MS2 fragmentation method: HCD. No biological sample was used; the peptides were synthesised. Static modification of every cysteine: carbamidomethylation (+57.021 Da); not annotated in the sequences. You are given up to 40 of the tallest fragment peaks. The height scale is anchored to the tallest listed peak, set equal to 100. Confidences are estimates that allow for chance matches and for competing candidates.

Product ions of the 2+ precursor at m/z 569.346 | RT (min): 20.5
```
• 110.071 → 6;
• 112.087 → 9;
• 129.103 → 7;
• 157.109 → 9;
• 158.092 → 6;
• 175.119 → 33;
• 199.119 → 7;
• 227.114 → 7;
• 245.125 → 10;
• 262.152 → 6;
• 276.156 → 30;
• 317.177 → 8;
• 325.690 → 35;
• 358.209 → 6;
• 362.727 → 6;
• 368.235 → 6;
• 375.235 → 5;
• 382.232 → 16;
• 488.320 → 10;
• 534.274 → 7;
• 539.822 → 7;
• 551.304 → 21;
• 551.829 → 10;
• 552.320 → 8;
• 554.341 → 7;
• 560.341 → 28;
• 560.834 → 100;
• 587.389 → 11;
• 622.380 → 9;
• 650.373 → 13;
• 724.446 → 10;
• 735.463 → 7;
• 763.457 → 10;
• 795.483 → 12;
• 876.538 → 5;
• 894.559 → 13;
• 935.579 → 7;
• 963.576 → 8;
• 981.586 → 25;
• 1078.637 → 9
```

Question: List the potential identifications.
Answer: {"RSVAHVILSR": "99%"}

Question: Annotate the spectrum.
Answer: 110.071 -> immonium H | 112.087 -> immonium R-NH3 | 157.109 -> y1-H2O | 158.092 -> y1-NH3 | 175.119 -> y1 | 227.114 -> b2-NH3 | 245.125 -> y2-NH3 | 262.152 -> y2 | 276.156 -> b5^2+ | 317.177 -> b6-NH3^2+ | 325.690 -> b6^2+ | 358.209 -> y3-NH3 | 362.727 -> y6^2+ | 375.235 -> y3 | 382.232 -> b7^2+ | 488.320 -> y4 | 534.274 -> b5-NH3 | 551.304 -> b5 | 560.341 -> prec-H2O^2+ | 560.834 -> prec-NH3^2+ | 587.389 -> y5 | 622.380 -> a6 | 650.373 -> b6 | 724.446 -> y6 | 735.463 -> a7 | 763.457 -> b7 | 795.483 -> y7 | 876.538 -> b8 | 894.559 -> y8 | 935.579 -> a9 | 963.576 -> b9 | 981.586 -> y9

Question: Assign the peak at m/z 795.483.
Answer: The peak at m/z 795.483 is the ion y7, which here means the last 7 residues (AHVILSR), charge 1+.

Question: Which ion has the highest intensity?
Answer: m/z 560.834 represents prec-NH3^2+, namely the whole peptide after loss of ammonia.

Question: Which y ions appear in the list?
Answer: y1, y2, y3, y4, y5, y6, y7, y8 and y9.

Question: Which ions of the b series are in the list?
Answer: b5, b6, b7, b8 and b9.